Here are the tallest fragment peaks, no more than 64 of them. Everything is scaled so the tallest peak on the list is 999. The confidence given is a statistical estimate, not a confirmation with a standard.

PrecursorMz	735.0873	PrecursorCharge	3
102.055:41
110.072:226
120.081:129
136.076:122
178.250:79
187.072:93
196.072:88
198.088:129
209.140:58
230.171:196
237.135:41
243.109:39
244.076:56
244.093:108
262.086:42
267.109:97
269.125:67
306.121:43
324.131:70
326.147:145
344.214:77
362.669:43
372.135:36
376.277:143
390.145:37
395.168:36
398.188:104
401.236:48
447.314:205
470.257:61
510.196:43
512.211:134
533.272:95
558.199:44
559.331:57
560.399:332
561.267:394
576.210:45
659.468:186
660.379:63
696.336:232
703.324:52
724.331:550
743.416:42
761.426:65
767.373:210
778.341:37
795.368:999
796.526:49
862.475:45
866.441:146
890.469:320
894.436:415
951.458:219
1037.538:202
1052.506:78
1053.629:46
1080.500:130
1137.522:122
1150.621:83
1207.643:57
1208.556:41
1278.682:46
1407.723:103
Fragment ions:
376.277,y1
447.314,y2
560.399,y3
659.468,y4
796.526,y5
1053.629,y8
559.331,b3
660.379,b4
761.426,b5
890.469,b6
1037.538,b7
1150.621,b8
1207.643,b9
1278.682,b10
1407.723,b11
743.416,b5-18
862.475,a6
395.168,int GAEH
102.055,Imm-E
110.072,Imm-H
120.081,Imm-F
230.171,cleaved tag
Potential peptides: {"[TMT6plex]-LSETTEFIGAEHVLAK[TMT6plex]": "almost certain, 99%"}
Intensity explained: 32%; Cleavages seen: 13 of 15; Protein: Altronate dehydratase (Dhaf_3275, B8G2E3); Protein positions: 182-197; Organism: Desulfitobacterium hafniense; Specificity: one end was not made by the enzyme; Order not shown by the fragments: L1-E3

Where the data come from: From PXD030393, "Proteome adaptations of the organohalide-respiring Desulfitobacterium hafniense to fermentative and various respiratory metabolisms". The sample comes from Desulfitobacterium hafniense DCB-2. Recorded for this sample: strain: DCB-2; material: cells; extract: OFF-Gel peptide fraction; fraction: 03. Enzyme used for proteolysis: trypsin. The peptide ions were fragmented by HCD; the mass spectrometer was Orbitrap Fusion Lumos.